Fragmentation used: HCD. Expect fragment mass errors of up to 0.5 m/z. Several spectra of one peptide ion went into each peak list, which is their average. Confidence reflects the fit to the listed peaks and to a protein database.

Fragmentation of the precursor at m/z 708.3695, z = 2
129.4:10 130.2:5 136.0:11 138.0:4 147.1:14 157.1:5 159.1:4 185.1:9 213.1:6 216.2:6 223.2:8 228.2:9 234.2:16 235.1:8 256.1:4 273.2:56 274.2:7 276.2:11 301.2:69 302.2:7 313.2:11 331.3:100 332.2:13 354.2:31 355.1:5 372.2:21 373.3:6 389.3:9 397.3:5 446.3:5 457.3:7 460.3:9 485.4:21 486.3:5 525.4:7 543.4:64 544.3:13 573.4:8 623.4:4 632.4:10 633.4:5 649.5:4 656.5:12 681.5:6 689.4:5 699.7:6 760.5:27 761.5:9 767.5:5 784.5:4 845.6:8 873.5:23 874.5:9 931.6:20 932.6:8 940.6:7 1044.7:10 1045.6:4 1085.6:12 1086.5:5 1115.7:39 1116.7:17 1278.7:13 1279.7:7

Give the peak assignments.
mz,ion
136.0,immonium Y
147.1,y(1)
216.2,y(2)-H2O
234.2,y(2)
273.2,a(2)
301.2,b(2)
313.2,y(3)-H2O
331.3,y(3)
354.2,b(3)-H2O
355.1,b(3)-H2O+i
372.2,b(3)
373.3,b(3)+i
446.3,y(4)
457.3,a(4)
485.4,b(4)
486.3,b(4)+i
525.4,y(5)-H2O
543.4,y(5)
544.3,y(5)+i
632.4,b(5)
633.4,b(5)+i
656.5,y(6)
760.5,b(6)
761.5,b(6)+i
767.5,y(7)-NH3
784.5,y(7)
845.6,a(7)
873.5,b(7)
874.5,b(7)+i
931.6,y(8)
932.6,y(8)+i
1044.7,y(9)
1045.6,y(9)+i
1085.6,b(9)
1086.5,b(9)+i
1115.7,y(10)
1116.7,y(10)+i
1278.7,y(11)
1279.7,y(11)+i

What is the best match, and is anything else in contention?
* HYAIFQIPDPSK [0.99]

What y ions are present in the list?
y1, y2, y3, y4, y5, y6, y7, y8, y9, y10 and y11.

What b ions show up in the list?
b2, b3, b4, b5, b6, b7 and b9.

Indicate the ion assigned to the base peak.
m/z 331.3 represents y(3), namely the last 3 residues (PSK), charge 1+.

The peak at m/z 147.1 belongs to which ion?
The peak at m/z 147.1 is assigned to y(1), which represents the last residue (K), charge 1+.